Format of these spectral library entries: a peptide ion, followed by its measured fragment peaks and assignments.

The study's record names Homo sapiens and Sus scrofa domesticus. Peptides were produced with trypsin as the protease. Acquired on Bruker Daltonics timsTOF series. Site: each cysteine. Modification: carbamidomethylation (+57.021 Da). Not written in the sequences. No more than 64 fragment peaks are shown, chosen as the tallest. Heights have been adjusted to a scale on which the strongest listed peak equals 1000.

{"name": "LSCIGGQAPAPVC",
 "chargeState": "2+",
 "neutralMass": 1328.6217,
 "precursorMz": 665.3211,
 "peaks": [[311.1370, 109], [314.1798, 107], [342.1391, 149], [343.1428, 204, "b3-H2O"], [343.1701, 107], [343.1875, 106], [344.1530, 157], [368.6823, 148], [374.2209, 93], [375.1704, 1000, "y3"], [375.1930, 225], [376.1671, 118], [383.1375, 140], [383.2597, 141], [405.1892, 93], [431.2596, 114], [436.2570, 168], [446.1997, 146], [446.2129, 112, "y4"], [474.2100, 87], [478.2376, 141], [496.2445, 114], [499.1612, 124], [524.2948, 135], [526.7706, 268], [536.5726, 162], [542.2469, 90], [543.2617, 925, "y5"], [543.2927, 156], [544.3342, 123], [549.7896, 121], [561.2180, 92], [582.6372, 121], [585.2461, 112], [588.2770, 104, "b6"], [593.7615, 163], [603.2538, 96], [604.2582, 160], [604.3080, 134], [612.3541, 103], [614.2964, 292, "y6"], [614.3130, 96], [614.3363, 92], [645.2808, 98], [656.2894, 104], [658.2693, 90], [676.3362, 98], [677.3591, 87], [678.3517, 258], [688.3421, 131, "a7"], [696.3613, 146], [716.3494, 286, "b7"], [717.3474, 409], [743.3650, 101], [760.3738, 95], [787.3862, 305, "b8"], [789.3964, 115], [794.4585, 95], [820.4230, 199], [826.3861, 103], [867.4225, 134], [955.4698, 505, "b10"], [1151.5851, 92, "b12"], [1154.5836, 98]]}
Confidence: 0.99

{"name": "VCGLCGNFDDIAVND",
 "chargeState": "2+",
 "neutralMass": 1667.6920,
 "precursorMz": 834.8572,
 "peaks": [[214.0416, 130], [214.1169, 216], [231.0639, 165, "y2-NH3"], [248.0883, 290, "y2"], [248.1399, 149], [288.2035, 186], [312.1202, 195], [330.1317, 169, "y3-NH3"], [347.1565, 355, "y3"], [349.1643, 130], [394.1699, 190], [401.1644, 396, "y4-NH3"], [402.2081, 290], [418.1920, 630, "y4"], [428.1807, 136], [430.2137, 472, "b4"], [470.1722, 123], [477.2317, 195], [485.1819, 149], [530.2596, 154], [531.2193, 134], [534.1937, 151], [548.2068, 149], [562.2534, 128], [569.7249, 130], [570.2240, 154], [570.7122, 125], [575.2122, 206], [590.2482, 372, "b5"], [600.2418, 145], [612.2653, 171], [612.7637, 403], [626.2615, 1000], [626.2886, 232], [634.2828, 139], [635.2930, 156], [661.7788, 716], [661.7925, 177], [662.3103, 249], [688.3175, 151], [702.7305, 216], [709.2351, 151], [711.3155, 632], [716.2946, 219], [745.3145, 128], [761.3292, 264, "y7"], [798.9193, 130], [806.2740, 136], [810.3503, 193], [825.8749, 368], [856.2836, 186], [909.3685, 167], [975.4134, 141], [992.4092, 123], [995.4193, 136], [1023.4142, 357, "b9"], [1063.5182, 173], [1138.4258, 883, "b10"], [1141.4318, 123], [1252.5122, 180], [1253.5168, 279], [1322.5405, 227, "b12"], [1323.5486, 524], [1421.6354, 139, "b13"]]}
Confidence: 0.99